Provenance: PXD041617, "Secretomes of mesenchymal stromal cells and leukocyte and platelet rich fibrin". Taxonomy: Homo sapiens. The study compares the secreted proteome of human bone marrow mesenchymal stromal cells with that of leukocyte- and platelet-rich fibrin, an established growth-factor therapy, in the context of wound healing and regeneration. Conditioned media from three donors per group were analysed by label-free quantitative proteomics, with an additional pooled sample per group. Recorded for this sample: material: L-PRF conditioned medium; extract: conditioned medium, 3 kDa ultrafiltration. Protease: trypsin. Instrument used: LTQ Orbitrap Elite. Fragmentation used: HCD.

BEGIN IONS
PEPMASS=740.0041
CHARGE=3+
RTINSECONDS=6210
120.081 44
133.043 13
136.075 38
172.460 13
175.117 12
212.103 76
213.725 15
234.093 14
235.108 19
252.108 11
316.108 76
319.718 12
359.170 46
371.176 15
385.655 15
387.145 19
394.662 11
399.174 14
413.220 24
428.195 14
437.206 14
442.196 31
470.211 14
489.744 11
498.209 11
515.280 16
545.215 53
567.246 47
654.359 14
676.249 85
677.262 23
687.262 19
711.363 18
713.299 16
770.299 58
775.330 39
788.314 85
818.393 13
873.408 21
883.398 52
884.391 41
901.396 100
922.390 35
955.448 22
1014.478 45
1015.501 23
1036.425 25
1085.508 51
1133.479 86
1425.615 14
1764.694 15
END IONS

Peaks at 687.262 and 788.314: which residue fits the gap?
Taking the difference yields 101.052, in agreement with threonine (T), residue mass 101.048.

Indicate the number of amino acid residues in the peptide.
21 residues in total.

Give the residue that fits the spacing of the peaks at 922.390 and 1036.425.
Observed 114.035, residue mass 114.043, matched to asparagine (N).

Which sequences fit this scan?
GGHFC[+57.0215]GATLIAPNFVMSAAHC[+57.0215], probability 99%

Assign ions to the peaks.
imm(F) (120.081), imm(C(cam)) (133.043), int(PN) (212.103), b3 (252.108), y2 (316.108), int(PNF) (359.170), b8-H2O 2+ (385.655), y3 (387.145), b8 2+ (394.662), b4 (399.174), b9-H2O 2+ (442.196), y5 (545.215), y10 2+ (567.246), y6 (676.249), b7 (687.262), b8-H2O (770.299), y7 (775.330), b8 (788.314), b9-H2O (883.398), b9 (901.396), y8 (922.390), b10 (1014.478), y9 (1036.425), b11 (1085.508), y10 (1133.479)

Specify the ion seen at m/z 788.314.
m/z 788.314: b8, the first 8 residues (GGHFCGAT), charge 1+.

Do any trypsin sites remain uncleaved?
It has none.

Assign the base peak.
The ion b9 gives the peak at m/z 901.396; it corresponds to the first 9 residues (GGHFCGATL), charge 1+.